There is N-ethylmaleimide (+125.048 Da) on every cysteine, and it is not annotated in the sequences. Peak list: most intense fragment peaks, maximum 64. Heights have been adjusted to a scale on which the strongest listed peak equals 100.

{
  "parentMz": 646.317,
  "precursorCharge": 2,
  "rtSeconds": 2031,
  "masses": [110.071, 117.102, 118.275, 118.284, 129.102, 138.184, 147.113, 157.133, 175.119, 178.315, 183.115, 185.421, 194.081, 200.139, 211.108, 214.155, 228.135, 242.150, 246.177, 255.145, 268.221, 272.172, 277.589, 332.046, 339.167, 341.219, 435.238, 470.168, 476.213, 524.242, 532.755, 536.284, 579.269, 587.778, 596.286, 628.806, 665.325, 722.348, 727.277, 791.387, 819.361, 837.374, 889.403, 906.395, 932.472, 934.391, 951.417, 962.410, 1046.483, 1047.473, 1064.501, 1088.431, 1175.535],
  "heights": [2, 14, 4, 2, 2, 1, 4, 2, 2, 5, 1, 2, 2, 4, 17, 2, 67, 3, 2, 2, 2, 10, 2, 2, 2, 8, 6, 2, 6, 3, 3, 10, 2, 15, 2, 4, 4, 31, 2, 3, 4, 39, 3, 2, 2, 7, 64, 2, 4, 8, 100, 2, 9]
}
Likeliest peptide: VQLNDGETYPR
Assignment confidence: 99%
Molecular formula: C55H86N16O20
Backbone bonds with an ion: 9 of 10
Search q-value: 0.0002
Measured neutral mass: 1290.619 Da
Order not fixed by the main ion series: V1-Q2
Marked peaks:
| m/z | ion |
|---|---|
| 175.12 | y_1 |
| 272.17 | y_2 |
| 435.24 | y_3 |
| 536.28 | y_4 |
| 665.33 | y_5 |
| 722.35 | y_6 |
| 837.37 | y_7 |
| 951.42 | y_8 |
| 476.21 | y_8^2 |
| 1064.50 | y_9 |
| 532.76 | y_9^2 |
| 228.14 | b_2 |
| 341.22 | b_3 |
| 255.15 | y_2-17 |
| 819.36 | y_7-18 |
| 934.39 | y_8-17 |
| 1046.48 | y_9-18 |
| 1047.47 | y_9-17 |
| 524.24 | y_9-17^2 |
| 1175.54 | y_10-17 |
| 587.78 | y_10-18^2 |
| 211.11 | b_2-17 |
| 200.14 | a_2 |
| 214.16 | int(QL-28) |
| 242.15 | int(QL) |

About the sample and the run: Species listed for the study: Yarrowia lipolytica and Rhodotorula toruloides. Experimental condition: strain: IFO0880; material: cells; method: label-free data-dependent acquisition, Orbitrap Fusion Lumos. Protein digestion was performed with trypsin. Fragmented by HCD.